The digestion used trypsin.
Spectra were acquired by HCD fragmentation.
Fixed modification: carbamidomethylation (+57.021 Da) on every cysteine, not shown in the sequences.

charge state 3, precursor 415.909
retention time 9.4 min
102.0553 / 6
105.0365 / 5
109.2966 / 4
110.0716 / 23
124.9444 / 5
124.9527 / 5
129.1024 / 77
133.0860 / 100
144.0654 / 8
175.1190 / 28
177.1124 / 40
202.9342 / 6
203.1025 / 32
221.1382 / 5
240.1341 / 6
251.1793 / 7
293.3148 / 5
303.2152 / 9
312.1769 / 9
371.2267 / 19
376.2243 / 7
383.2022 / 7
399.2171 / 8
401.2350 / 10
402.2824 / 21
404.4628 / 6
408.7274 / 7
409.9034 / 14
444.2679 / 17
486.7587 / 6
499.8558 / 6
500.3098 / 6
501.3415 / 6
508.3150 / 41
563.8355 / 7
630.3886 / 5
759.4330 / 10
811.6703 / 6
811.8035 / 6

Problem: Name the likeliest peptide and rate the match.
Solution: TEKKEEVVKR
Confidence: 99%

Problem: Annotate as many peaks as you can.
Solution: 508.32: y8²⁺; 203.10: a2; 175.12: y1; 402.28: y3; 444.27: y7²⁺; 409.90: p-H2O³⁺; 759.43: y6; 303.22: y2; 563.84: y9-H2O²⁺; 251.18: y4²⁺; 102.06: imm. E; 501.34: y4; 630.39: y5

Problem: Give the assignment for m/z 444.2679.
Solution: Peak m/z 444.2679 -> y7²⁺: the last 7 residues (KEEVVKR), charge 2+.

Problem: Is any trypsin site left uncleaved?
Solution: It contains 3, located after K3, K4 and K9.

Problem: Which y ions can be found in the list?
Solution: y1, y2, y3, y4, y5, y6, y7 and y8.

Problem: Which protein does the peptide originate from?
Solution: Regulator of nonsense transcripts 3B (UPF3B, Q9BZI7), residues 419 to 428.